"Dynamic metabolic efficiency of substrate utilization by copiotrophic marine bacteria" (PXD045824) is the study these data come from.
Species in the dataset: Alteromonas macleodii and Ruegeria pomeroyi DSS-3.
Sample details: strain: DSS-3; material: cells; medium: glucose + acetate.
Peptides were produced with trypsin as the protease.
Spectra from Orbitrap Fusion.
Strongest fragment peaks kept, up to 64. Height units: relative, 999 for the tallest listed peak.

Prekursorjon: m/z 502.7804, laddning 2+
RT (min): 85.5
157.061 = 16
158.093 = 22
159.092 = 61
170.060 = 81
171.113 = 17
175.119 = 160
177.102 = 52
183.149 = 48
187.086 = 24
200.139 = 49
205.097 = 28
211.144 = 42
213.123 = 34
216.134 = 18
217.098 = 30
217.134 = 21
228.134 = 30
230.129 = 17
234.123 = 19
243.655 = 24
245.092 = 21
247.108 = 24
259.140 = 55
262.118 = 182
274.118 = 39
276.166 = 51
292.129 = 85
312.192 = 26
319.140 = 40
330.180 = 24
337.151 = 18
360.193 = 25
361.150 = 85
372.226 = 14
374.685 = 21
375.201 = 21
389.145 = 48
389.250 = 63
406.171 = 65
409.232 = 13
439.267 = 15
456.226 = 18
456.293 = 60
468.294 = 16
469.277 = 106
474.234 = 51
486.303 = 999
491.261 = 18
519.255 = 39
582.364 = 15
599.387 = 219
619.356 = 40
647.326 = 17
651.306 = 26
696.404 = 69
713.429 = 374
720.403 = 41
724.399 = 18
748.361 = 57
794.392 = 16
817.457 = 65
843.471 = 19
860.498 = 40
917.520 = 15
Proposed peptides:
  SGFNLPLTR [0.99]
PTMs: none
Formula: C45H73N13O13
Calculated mass: 1003.5451 Da
Precursor error: +1.2 ppm
Protein's organism: Ruegeria pomeroyi
Precursor neutral mass: 1003.546 Da
Order not shown by the fragments: none
Peak identities:
158.093: y1-NH3
175.119: y1
177.102: int. GF-CO
183.149: int. LP-CO
200.139: int. NL-CO
205.097: int. GF
211.144: int. LP
228.134: int. NL
234.123: int. FN-CO
243.655: y4 2+
259.140: y2-NH3
262.118: int. FN
274.118: b3-H2O
276.166: y2
292.129: b3
312.192: int. PLT
319.140: int. GFN
372.226: y3-NH3
375.201: int. FNL
389.145: b4-NH3
389.250: y3
406.171: b4
468.294: y4-H2O
469.277: y4-NH3
486.303: y4
491.261: a5
519.255: b5
582.364: y5-NH3
599.387: y5
696.404: y6-NH3
713.429: y6
843.471: y7-NH3
860.498: y7
917.520: y8